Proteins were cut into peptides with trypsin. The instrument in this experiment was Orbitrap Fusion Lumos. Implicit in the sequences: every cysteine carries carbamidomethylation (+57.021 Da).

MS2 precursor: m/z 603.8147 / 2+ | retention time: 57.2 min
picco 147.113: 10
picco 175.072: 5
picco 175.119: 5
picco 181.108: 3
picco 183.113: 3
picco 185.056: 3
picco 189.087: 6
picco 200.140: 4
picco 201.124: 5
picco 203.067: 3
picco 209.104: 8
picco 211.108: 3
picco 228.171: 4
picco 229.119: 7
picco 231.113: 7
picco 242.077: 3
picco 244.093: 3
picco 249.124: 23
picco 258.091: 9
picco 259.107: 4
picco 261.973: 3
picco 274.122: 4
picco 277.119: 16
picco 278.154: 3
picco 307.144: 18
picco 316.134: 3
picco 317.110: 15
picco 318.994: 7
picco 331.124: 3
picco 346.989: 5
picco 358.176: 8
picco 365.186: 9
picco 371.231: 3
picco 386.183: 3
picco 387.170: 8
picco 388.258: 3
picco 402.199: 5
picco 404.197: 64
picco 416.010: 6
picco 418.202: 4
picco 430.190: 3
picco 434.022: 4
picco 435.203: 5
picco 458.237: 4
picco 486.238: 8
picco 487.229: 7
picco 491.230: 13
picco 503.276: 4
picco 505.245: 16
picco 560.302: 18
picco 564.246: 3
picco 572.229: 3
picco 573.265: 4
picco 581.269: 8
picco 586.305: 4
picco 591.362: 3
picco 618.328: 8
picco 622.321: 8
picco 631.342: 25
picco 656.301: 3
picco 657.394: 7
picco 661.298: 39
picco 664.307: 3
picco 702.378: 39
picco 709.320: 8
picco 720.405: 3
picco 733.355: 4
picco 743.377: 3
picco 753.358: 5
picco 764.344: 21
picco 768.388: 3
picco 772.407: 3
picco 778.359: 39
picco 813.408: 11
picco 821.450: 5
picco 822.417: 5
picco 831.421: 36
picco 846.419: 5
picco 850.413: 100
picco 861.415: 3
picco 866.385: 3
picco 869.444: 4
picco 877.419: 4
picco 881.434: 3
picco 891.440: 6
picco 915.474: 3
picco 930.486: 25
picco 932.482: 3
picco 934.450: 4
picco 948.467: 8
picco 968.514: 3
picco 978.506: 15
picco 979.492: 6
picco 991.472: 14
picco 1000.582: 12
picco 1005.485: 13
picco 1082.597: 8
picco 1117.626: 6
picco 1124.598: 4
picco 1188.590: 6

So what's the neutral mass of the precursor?
With 1.00728 as the proton mass, (m/z − 1.00728) × 2 = 1205.615 Da.

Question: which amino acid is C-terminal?
Lysine, written K.

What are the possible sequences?
[Acetyl]-SVKPMSAVSMK (secure)

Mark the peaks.
147.11 y1 | 201.12 a2 | 211.11 b2-H2O | 229.12 b2 | 278.15 y2 | 365.19 y3 | 622.32 y6 | 743.38 b7 | 753.36 y7 | 850.41 y8 | 978.51 y9
Looks chimeric with: EFVEAAGDQLK, 2+, precursor 603.80. Ions: 277.12 b2 | 388.26 y3 | 560.30 y5 | 631.34 y6 | 702.38 y7 | 831.42 y8 | 930.49 y9